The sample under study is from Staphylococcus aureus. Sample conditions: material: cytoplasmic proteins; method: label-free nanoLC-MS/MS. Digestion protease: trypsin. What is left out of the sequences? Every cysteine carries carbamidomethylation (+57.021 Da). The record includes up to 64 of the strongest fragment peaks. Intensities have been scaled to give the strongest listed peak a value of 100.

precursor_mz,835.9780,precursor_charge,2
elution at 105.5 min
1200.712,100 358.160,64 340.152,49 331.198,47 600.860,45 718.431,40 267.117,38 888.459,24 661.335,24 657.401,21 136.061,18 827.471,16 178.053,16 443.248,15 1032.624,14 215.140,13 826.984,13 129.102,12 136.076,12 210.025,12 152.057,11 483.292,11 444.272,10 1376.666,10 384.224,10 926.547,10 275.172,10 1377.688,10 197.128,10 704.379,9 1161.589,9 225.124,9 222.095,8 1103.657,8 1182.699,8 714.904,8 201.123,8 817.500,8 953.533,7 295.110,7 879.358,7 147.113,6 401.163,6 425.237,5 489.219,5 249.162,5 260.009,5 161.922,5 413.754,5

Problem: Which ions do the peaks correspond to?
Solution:
147.113  y(1)+ +K
275.172  y(3)+ +AG
718.431  y(7)+
817.500  y(8)+ +V
1032.624  y(10)+ +SK
1103.657  y(11)+ +A
1200.712  y(12)+ +P
600.860  y(12)++
657.401  y(13)++ +I
358.160  b(3)+ +EID
953.533  b(9)+
129.102  y(1)-H2O+
1182.699  y(12)-H2O+
225.124  b(2)-H2O+
340.152  b(3)-H2O+
215.140  a(2)+
826.984  prec-H2O++
827.471  prec-NH3++
197.128  int VP
384.224  int PASK
483.292  int PASKV

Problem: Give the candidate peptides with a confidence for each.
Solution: EIDIPASKVPAFKAGK - high
Apparently also in the isolation window: MYGGTCINIGCIPSK, 2+, precursor 835.89. Ions: b(2)+ 295.110, y(3)+ 331.198, y(6)+ 661.335, y(8)+ 888.459, y(13)+ 1376.666